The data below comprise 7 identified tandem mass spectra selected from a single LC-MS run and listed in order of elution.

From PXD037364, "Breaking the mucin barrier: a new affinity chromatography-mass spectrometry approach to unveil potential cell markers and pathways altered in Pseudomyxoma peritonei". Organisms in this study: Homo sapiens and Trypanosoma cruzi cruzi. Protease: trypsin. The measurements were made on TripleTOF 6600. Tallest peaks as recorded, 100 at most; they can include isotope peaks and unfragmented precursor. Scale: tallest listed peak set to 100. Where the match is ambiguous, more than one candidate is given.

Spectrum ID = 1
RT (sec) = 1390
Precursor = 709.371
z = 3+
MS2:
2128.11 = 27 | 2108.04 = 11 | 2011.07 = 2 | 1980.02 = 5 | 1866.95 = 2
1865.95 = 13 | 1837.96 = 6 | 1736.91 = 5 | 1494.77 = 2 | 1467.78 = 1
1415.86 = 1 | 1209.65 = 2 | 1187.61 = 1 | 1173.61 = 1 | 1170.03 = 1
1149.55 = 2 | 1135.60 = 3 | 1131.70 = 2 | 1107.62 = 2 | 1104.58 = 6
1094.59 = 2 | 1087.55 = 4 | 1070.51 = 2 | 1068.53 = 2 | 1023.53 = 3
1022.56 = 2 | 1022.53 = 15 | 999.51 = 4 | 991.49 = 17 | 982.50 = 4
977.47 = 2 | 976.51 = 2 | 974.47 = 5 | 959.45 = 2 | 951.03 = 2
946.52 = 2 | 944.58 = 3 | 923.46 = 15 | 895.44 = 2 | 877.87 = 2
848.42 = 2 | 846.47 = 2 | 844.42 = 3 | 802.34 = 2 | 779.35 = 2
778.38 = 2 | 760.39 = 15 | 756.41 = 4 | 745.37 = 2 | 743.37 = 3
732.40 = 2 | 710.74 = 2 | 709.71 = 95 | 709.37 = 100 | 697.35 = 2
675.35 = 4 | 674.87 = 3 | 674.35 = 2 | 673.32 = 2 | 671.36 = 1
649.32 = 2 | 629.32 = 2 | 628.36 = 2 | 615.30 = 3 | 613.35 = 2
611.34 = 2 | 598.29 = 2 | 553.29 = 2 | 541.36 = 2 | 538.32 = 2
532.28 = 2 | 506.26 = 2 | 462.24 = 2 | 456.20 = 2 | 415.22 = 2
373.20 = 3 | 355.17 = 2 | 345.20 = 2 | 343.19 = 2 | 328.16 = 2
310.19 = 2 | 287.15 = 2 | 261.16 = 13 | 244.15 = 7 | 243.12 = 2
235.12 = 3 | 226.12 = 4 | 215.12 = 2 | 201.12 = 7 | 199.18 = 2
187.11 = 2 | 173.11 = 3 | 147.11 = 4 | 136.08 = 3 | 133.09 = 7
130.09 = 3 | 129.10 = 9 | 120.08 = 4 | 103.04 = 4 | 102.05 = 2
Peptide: DLFRVEYVIGRYPQENK, secure
Explained peaks: 102.05: immonium E | 120.08: immonium F | 129.10: y1-H2O | 130.09: y1-NH3 | 136.08: immonium Y | 147.11: y1 | 201.12: a2 | 226.12: internal PQ | 261.16: y2 | 462.24: b7(2+) | 598.29: y5-NH3 | 613.35: b5-H2O | 615.30: y5 | 674.87: b11(2+) | 675.35: y11-NH3(2+) | 709.37: parent(3+) | 709.71: parent(3+) iso1 | 743.37: b6-NH3 | 756.41: b12(2+) | 760.39: b6 | 778.38: y6 | 923.46: b7 | 974.47: y8-NH3 | 991.49: y8 | 1022.53: b8 | 1023.53: b8 iso1 | 1087.55: y9-NH3 | 1104.58: y9 | 1107.62: a9 | 1135.60: b9 | 1494.77: b12-NH3 | 1736.91: b14 | 1837.96: a15 | 1865.95: b15 | 1866.95: b15 iso1 | 1980.02: b16 | 2011.07: y16

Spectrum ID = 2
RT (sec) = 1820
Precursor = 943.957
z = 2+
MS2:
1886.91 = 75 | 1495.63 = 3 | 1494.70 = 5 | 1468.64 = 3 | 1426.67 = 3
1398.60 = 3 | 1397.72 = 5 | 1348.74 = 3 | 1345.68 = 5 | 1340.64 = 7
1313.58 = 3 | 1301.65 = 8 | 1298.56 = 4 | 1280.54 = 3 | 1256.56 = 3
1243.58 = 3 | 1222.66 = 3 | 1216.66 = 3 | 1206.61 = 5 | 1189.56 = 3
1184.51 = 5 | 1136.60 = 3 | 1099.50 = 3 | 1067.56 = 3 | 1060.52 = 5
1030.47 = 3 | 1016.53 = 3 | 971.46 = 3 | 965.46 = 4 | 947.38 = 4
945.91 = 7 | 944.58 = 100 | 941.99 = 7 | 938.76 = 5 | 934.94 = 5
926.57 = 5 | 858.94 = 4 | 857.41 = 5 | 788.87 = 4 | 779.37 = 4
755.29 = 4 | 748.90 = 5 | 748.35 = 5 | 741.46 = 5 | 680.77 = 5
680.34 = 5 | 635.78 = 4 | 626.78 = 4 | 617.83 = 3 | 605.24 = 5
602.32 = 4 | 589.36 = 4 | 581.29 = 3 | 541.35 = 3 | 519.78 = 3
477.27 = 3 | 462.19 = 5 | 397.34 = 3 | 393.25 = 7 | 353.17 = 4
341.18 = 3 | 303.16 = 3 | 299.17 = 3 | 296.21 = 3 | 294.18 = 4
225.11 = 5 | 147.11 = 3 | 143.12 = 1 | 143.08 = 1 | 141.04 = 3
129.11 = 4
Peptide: HSQHGSVSYNSNPVVFK, probable
Explained peaks: 147.11: y1 | 294.18: y2 | 393.25: y3 | 589.36: y5 | 788.87: b15-NH3(2+) | 1067.56: y9 | 1136.60: y10-H2O | 1184.51: b11 | 1280.54: b12-H2O | 1298.56: b12 | 1397.72: y13 | 1494.70: b14 | 1886.91: parent

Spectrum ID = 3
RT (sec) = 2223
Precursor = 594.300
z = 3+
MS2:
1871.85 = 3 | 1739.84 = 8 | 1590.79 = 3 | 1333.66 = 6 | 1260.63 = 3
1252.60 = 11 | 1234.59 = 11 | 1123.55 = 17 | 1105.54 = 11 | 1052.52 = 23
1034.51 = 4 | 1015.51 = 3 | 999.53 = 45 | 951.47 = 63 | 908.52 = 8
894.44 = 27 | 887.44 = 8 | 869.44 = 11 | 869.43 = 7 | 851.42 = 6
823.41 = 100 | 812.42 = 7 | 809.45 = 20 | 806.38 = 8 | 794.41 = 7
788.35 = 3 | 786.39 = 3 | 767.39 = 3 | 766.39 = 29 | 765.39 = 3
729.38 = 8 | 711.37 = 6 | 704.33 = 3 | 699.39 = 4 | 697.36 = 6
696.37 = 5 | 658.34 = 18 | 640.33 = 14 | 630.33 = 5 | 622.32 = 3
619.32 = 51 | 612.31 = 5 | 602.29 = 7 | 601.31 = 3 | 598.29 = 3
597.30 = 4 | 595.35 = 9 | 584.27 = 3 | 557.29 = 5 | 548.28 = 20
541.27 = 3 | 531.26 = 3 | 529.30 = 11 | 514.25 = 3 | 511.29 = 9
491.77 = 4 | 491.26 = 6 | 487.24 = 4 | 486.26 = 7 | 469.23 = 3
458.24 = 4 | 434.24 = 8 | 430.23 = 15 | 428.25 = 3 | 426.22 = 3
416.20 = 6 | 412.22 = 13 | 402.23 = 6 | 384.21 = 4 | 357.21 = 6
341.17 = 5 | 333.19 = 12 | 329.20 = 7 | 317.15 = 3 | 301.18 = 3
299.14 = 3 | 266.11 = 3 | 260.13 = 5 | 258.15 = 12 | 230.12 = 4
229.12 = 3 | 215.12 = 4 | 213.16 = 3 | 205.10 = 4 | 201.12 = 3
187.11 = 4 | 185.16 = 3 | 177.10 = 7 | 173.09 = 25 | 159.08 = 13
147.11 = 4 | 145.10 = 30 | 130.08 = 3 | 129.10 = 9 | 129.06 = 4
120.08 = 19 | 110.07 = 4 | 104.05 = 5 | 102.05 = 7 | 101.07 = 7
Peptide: TASGLVEATGAGFANTWK, secure
Explained peaks: 102.05: immonium E | 120.08: immonium F | 129.10: y1-H2O | 145.10: a2 | 147.11: y1 | 173.09: b2 | 177.10: internal GF-CO | 205.10: internal GF | 229.12: internal VE | 258.15: internal SGL | 260.13: b3 | 299.14: b4-H2O | 317.15: b4 | 333.19: y2 | 357.21: internal SGLV | 412.22: b5-H2O | 430.23: b5 | 434.24: y3 | 511.29: b6-H2O | 529.30: b6 | 531.26: y4-NH3 | 548.28: y4 | 601.31: y5-H2O | 602.29: y5-NH3 | 619.32: y5 | 640.33: b7-H2O | 658.34: b7 | 711.37: b8-H2O | 729.38: b8 | 766.39: y6 | 767.39: y6 iso1 | 806.38: y7-NH3 | 812.42: b9-H2O | 823.41: y7 | 869.43: b10-H2O | 887.44: b10 | 894.44: y8 | 951.47: y9 | 1015.51: b12 | 1034.51: y10-H2O | 1052.52: y10 | 1105.54: y11-H2O | 1123.55: y11 | 1234.59: y12-H2O | 1252.60: y12 | 1333.66: y13-H2O | 1590.79: y16-H2O

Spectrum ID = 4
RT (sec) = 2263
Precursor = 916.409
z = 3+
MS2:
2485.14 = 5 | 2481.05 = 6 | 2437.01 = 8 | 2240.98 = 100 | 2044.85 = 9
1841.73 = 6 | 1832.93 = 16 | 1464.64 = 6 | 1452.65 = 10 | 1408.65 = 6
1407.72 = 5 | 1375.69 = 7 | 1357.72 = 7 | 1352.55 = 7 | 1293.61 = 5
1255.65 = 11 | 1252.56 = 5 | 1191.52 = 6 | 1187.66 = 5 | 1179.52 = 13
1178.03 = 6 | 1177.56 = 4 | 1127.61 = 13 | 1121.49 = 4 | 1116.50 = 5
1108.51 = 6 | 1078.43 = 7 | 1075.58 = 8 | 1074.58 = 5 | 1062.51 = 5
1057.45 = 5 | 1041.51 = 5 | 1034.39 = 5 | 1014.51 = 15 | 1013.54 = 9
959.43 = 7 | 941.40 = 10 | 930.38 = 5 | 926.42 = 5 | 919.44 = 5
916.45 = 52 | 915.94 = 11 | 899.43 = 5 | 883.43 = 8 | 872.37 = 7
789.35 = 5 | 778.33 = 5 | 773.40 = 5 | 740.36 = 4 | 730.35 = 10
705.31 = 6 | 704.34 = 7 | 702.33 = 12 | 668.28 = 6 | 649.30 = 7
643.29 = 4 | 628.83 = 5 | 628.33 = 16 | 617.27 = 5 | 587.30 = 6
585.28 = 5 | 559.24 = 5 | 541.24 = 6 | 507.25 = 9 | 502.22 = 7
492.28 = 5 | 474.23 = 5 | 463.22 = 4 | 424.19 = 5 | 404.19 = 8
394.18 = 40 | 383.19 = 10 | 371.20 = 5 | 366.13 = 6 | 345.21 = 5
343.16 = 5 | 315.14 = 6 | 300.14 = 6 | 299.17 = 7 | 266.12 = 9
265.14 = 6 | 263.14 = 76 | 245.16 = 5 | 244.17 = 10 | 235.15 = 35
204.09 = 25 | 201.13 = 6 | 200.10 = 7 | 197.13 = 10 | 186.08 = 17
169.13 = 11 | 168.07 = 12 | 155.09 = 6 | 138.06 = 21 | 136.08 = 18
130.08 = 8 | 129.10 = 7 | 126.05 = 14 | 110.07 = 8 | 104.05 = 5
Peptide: YVMLPVADQYDC(+57.02)ITHYEGSTC(+57.02)PK, probable
Explained peaks: 104.05: immonium M | 110.07: immonium H | 129.10: y1-H2O | 136.08: immonium Y | 235.15: a2 | 244.17: y2 | 263.14: b2 | 383.19: internal PVAD | 394.18: b3 | 404.19: y3 | 649.30: y6 | 778.33: y7 | 941.40: y8 | 1179.52: y10 | 1252.56: b21(2+) | 1452.65: y12 | 1841.73: y15-NH3 | 2044.85: y17 | 2240.98: y19

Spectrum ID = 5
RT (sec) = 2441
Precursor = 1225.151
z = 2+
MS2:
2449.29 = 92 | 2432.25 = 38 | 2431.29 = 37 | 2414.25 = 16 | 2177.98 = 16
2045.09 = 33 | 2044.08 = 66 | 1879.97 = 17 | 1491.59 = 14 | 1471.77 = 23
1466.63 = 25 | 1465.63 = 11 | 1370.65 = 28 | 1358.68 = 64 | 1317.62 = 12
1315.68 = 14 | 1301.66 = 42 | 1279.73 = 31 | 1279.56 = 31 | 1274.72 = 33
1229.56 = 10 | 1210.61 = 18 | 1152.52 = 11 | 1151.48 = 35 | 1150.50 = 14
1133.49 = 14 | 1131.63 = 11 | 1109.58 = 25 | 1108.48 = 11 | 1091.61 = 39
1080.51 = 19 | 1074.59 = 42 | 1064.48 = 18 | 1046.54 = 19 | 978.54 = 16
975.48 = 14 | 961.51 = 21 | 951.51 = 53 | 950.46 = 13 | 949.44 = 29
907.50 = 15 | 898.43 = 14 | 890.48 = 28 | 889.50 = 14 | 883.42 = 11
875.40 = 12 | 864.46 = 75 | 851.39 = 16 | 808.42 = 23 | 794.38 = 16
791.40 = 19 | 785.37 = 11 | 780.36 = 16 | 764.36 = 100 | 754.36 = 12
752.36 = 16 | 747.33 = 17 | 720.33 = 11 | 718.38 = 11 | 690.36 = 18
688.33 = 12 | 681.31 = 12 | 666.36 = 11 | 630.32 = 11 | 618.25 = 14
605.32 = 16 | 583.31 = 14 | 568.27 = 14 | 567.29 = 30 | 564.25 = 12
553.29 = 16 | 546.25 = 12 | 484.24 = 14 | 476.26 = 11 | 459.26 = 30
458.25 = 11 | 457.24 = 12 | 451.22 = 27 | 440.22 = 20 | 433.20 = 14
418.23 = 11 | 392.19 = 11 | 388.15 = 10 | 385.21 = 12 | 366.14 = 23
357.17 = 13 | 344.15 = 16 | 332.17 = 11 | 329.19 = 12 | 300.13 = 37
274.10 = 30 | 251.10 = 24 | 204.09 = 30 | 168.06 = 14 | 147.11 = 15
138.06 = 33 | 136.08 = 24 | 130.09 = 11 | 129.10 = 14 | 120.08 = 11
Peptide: QSGAIIHTVALGPSAAQELEELSK, secure
Explained peaks: 129.10: y1-H2O | 147.11: y1 | 344.15: b4 | 440.22: b5-NH3 | 457.24: b5 | 458.25: y4-H2O | 553.29: b6-NH3 | 605.32: y5 | 690.36: b7-NH3 | 718.38: y6 | 791.40: b8-NH3 | 808.42: b8 | 889.50: b9-H2O | 890.48: b9-NH3 | 907.50: b9 | 961.51: b10-NH3 | 975.48: y8 | 978.54: b10 | 1046.54: y9 | 1074.59: b11-NH3 | 1091.61: b11 | 1131.63: b12-NH3 | 1301.66: y12 | 1315.68: b14-NH3 | 1358.68: y13 | 1471.77: y14 | 1879.97: y18 | 2449.29: parent

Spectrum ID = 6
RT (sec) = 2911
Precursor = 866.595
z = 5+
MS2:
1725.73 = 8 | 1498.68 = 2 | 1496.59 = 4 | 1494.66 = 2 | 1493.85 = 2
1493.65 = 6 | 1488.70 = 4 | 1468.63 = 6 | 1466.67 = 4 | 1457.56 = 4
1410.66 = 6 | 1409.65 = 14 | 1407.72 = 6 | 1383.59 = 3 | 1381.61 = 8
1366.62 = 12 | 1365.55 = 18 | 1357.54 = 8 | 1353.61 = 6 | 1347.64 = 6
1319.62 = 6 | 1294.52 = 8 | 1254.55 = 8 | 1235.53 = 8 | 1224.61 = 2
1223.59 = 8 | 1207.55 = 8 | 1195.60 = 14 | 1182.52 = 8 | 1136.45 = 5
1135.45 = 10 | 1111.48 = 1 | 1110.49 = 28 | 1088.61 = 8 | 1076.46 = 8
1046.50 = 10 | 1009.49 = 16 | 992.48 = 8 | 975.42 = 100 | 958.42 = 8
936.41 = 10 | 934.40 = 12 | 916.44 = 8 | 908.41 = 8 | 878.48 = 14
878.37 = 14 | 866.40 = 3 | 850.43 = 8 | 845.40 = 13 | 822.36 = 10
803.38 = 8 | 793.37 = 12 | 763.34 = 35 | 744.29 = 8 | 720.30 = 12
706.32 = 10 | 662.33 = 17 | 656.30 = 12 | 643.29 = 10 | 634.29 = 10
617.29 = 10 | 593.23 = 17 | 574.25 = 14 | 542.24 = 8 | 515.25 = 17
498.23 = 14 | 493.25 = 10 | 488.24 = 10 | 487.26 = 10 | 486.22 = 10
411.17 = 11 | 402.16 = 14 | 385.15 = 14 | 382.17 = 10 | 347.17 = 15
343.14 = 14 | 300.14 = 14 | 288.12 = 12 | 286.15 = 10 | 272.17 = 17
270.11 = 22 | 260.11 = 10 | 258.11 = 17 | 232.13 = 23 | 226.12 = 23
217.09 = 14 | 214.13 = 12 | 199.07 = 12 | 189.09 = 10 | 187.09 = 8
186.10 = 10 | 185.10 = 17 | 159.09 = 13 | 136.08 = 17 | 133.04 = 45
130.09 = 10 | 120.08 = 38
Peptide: DTANLFPQTSLTLHMWPDTEGTFNVEC(+57.02)LTTDHYTGGMK, probable
Explained peaks: 120.08: immonium F | 133.04: immonium C(cam) | 136.08: immonium Y | 159.09: immonium W | 189.09: a2 | 199.07: b2-H2O | 217.09: b2 | 270.11: b3-H2O | 288.12: b3 | 402.16: b4 | 493.25: y5 | 515.25: b5 | 656.30: y6 | 793.37: y7 | 908.41: y8 | 1110.49: y10 | 1223.59: y11 | 1383.59: y12 | 1725.73: y15

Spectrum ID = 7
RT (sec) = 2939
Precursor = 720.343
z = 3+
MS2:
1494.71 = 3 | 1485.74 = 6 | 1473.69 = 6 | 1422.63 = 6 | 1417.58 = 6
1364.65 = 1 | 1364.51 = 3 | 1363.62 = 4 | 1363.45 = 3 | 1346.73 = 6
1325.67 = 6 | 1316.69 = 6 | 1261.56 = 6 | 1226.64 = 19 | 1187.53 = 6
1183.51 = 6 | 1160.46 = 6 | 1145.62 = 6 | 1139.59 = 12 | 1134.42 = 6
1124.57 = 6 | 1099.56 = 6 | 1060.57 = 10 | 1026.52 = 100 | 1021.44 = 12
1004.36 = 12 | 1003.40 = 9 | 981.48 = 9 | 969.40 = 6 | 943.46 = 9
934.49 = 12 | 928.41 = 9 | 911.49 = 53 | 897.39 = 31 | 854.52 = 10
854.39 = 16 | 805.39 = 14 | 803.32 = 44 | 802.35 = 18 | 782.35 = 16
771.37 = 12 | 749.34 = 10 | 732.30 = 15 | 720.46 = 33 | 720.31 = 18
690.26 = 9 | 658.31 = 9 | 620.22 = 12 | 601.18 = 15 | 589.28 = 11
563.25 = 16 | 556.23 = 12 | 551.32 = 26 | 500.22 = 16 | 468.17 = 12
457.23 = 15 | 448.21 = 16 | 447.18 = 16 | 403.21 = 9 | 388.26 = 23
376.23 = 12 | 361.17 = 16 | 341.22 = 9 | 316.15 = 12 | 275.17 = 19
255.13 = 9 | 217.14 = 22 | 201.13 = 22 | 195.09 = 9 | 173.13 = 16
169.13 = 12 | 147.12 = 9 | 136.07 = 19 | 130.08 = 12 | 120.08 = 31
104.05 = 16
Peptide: IMNGEADAMSLDGGFVYIAGK, probable
Explained peaks: 104.05: immonium M | 120.08: immonium F | 136.07: immonium Y | 147.12: y1 | 217.14: a2 | 275.17: y3 | 376.23: internal VYI | 388.26: y4 | 551.32: y5 | 802.35: b8 | 911.49: y9 | 1003.40: b10-NH3 | 1026.52: y10 | 1226.64: y12